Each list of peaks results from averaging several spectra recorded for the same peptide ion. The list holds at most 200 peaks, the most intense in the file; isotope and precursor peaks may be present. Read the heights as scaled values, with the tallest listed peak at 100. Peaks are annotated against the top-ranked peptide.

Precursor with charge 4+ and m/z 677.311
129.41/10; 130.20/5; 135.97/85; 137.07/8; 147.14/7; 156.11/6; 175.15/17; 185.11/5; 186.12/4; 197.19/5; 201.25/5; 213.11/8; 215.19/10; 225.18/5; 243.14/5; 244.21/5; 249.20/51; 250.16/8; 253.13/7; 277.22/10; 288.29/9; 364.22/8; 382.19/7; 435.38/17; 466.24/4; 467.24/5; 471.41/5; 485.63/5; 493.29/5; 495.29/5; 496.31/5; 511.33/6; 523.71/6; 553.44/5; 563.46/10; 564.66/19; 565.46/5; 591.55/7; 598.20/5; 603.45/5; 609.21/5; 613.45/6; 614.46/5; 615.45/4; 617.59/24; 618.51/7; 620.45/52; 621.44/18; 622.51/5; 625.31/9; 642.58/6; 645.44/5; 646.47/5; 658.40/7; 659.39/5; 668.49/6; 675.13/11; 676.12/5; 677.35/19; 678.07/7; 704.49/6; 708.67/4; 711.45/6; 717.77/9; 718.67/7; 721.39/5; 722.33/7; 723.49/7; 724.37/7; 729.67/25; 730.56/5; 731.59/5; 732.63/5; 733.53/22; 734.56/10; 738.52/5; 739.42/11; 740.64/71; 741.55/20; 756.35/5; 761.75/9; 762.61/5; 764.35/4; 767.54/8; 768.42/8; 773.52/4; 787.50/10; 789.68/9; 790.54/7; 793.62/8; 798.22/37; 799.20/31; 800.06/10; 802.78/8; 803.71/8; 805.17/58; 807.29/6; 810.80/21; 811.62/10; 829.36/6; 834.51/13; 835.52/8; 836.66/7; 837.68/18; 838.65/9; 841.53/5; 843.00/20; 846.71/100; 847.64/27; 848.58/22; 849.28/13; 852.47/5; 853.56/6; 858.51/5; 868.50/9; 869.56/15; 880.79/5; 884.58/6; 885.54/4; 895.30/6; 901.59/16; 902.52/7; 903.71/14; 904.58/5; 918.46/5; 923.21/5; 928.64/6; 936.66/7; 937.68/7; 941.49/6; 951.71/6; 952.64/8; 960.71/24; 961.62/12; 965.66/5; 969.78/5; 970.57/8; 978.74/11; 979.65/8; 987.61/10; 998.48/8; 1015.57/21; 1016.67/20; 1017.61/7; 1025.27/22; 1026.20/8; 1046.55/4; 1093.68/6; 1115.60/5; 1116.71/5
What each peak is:
135.97: imm Y
175.15: y1
249.20: a2
277.22: b2
288.29: y2
435.38: y3
563.46: y4
617.59: y10^2
620.45: y5
621.44: y5 13C
625.31: b15^3
658.40: b5
675.13: y11^2
729.67: y18^3
733.53: y6
734.56: y6 13C
740.64: y12^2
787.50: b6
798.22: y13^2
834.51: y7
835.52: y7 13C
846.71: y14^2
901.59: b7
902.52: b7 13C
903.71: y15^2
960.71: y16^2
987.61: b16^2
1015.57: b8
1025.27: y17^2
Suggested sequence: YLEDHENNPDMDRNETLGQFIR, confident
Modifications: none; Elemental formula: C114H172N34O41S; Theoretical neutral mass: 2705.2140 Da; Bond coverage: 17 of 21

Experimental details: Sample origin: Zea mays. The experiment used HCD for fragmentation. Fragment m/z values are accurate only to about 0.5.